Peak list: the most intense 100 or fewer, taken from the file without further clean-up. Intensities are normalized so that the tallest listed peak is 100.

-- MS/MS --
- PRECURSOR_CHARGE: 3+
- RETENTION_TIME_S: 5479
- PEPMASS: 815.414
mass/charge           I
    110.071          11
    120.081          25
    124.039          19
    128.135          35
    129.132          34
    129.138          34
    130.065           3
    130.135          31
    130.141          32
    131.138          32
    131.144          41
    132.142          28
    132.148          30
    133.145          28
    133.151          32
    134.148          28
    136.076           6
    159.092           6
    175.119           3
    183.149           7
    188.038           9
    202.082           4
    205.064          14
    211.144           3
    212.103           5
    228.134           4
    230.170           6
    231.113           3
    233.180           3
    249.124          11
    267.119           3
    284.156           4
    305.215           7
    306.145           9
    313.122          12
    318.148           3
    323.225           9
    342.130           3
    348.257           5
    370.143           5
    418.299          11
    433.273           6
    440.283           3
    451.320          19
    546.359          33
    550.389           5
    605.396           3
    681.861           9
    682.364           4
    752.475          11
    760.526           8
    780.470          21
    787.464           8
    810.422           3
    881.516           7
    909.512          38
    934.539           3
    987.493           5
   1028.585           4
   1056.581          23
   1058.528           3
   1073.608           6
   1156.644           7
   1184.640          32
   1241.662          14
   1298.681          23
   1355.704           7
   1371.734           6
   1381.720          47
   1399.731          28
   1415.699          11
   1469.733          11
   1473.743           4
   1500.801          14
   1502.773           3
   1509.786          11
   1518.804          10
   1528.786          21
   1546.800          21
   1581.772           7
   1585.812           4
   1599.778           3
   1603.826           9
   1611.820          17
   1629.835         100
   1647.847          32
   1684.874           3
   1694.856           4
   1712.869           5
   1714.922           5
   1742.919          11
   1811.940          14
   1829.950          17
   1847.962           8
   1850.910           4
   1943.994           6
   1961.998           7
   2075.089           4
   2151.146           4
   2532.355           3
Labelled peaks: 313.122: y2+; 370.143: y3+; 418.299: b1+; 546.359: b2+; 780.470: b4+; 909.512: b5+; 1056.581: b6+; 1184.640: b7+; 1241.662: b8+; 1298.681: b9+; 1399.731: b10+; 1546.800: b11+; 1647.847: b12+; 1847.962: b14+; 1961.998: b15+; 2075.089: b16+; 249.124: y2-CH4SO+; 306.145: y3-CH4SO+; 1381.720: b10-H2O+; 1528.786: b11-H2O+; 1629.835: b12-H2O+; 1742.919: b13-H2O+; 1829.950: b14-H2O+; 1943.994: b15-H2O+; 752.475: a4+; 881.516: a5+; 1028.585: a6+; 1156.644: a7+; 1371.734: a10+; 1518.804: a11+; 202.082: int SN; 205.064: int GM[Oxidation]; 228.134: int NL; 318.148: int LGM[Oxidation]; 110.071: immonium H; 120.081: immonium F; 305.215: cleaved tag; 128.135: reporter ion; 129.132: reporter ion; 129.138: reporter ion; 130.135: reporter ion; 130.141: reporter ion; 131.138: reporter ion; 131.144: reporter ion; 132.142: reporter ion; 132.148: reporter ion; 133.145: reporter ion; 133.151: reporter ion; 134.148: reporter ion
Rank 1: [TMTpro]-LQPHEFQGGTFTISNLGM[Oxidation]F
Estimated confidence: near certain, 99%
Not ruled out: none close
Modified residues: a TMTpro tag on the N-terminus and oxidation on M18
Calculated monoisotopic mass: 2443.2167 Da
Protein: Dihydrolipoyllysine-residue acetyltransferase component of pyruvate dehydrogenase complex, mitochondrial (Dlat, P08461)
Protein positions: 538-556
Taxon: Rattus norvegicus
Termini: one end was not made by the enzyme
Order not shown by the fragments: P3-H4, I13-S14, M18-F19

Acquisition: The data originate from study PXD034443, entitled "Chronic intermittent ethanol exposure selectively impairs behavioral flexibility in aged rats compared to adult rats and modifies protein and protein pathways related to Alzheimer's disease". Sample from Rattus norvegicus. Sample details: material: hippocampus; time: aged (70 weeks old at start); tmt mix: ethanol gavage and water gavage rats; fraction: 7. Proteins were digested with trypsin. The measurements were made on Q Exactive HF.